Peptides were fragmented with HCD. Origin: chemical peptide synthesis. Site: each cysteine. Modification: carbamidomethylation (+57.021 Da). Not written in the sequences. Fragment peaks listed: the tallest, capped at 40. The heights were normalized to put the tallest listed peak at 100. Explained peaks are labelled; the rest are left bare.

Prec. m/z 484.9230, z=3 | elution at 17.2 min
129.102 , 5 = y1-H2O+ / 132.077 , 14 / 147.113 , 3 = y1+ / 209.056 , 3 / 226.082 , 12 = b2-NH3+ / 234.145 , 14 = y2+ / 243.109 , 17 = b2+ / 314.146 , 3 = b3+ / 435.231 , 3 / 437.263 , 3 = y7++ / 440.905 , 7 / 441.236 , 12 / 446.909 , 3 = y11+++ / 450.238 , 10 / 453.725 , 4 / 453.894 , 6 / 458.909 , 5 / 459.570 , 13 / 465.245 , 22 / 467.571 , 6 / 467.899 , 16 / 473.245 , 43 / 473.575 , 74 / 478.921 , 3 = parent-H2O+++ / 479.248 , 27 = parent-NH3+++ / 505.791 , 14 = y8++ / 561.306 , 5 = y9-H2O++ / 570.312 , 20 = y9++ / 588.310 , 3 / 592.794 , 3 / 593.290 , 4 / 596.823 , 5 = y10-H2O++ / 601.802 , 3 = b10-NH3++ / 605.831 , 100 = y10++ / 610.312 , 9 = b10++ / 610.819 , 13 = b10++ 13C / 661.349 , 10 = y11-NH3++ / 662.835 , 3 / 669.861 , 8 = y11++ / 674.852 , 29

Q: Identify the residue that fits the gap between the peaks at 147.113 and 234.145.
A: The spacing of 87.032 matches serine (S), whose residue mass is 87.032.

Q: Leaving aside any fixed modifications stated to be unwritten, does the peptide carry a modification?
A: No, none.

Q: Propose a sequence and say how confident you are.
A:
  NQAEHLLRQESK (0.99)